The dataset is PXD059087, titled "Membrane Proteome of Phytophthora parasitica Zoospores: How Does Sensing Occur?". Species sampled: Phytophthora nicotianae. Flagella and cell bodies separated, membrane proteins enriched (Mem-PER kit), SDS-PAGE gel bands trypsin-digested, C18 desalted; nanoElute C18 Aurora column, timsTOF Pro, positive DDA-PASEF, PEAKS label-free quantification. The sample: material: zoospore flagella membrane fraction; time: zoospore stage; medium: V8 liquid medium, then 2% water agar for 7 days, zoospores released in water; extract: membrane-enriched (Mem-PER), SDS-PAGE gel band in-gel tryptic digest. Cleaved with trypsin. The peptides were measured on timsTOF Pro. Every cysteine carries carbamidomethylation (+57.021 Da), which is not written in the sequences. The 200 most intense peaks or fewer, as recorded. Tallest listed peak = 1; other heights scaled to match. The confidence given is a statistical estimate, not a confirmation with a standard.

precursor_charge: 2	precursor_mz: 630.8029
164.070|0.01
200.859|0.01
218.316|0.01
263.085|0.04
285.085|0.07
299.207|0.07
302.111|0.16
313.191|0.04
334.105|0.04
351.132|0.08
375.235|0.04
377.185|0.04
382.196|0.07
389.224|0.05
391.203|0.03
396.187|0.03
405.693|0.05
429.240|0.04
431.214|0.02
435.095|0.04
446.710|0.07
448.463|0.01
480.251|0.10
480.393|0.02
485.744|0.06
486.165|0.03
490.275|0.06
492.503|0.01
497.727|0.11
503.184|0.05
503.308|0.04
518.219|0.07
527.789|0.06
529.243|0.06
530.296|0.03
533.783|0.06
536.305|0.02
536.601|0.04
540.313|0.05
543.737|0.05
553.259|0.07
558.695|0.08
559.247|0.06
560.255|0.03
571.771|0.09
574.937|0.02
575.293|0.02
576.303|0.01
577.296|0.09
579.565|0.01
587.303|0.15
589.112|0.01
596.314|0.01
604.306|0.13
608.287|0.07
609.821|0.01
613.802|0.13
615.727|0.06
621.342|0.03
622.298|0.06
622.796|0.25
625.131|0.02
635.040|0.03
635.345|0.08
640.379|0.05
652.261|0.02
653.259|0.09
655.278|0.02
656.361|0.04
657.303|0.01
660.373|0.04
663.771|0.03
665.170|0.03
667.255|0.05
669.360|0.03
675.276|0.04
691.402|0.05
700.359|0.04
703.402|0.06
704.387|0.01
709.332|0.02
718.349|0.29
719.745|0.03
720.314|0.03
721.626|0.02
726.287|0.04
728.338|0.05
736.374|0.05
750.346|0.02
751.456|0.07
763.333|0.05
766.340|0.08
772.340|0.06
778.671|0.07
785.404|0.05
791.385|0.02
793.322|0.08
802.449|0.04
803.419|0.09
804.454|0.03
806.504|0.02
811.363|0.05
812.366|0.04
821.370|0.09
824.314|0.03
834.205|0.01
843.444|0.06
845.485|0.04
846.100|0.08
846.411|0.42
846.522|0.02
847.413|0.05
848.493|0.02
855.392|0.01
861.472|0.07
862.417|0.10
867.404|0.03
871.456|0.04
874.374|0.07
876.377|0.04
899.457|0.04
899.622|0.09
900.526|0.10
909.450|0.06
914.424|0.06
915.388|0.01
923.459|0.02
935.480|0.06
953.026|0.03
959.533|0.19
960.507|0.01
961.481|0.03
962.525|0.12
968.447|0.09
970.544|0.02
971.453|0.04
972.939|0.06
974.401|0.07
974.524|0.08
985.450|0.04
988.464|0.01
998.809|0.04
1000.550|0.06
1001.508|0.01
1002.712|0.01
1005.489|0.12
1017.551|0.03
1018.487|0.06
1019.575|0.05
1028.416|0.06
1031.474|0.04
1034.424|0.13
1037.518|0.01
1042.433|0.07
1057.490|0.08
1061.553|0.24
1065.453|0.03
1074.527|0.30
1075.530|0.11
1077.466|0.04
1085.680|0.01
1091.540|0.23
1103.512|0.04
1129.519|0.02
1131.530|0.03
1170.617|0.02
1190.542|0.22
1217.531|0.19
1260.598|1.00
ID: WDIQNNTVDR (0.98)
Mods: none
Mass error: +1.4 ppm
Explained intensity: 25%
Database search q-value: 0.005
Residues whose order the peaks leave open: N6-V8, D9-R10
Fragment assignments: p at 1260.598, y7 at 846.411, y9 at 1074.527, y6 at 718.349, b2 at 302.111, y5 at 604.306, y9 isotope at 1075.530, y8^2 at 480.251, y9-NH3 at 1057.490, p-NH3^2 at 622.298, y7 isotope at 847.413, b8 at 971.453, b5 at 657.303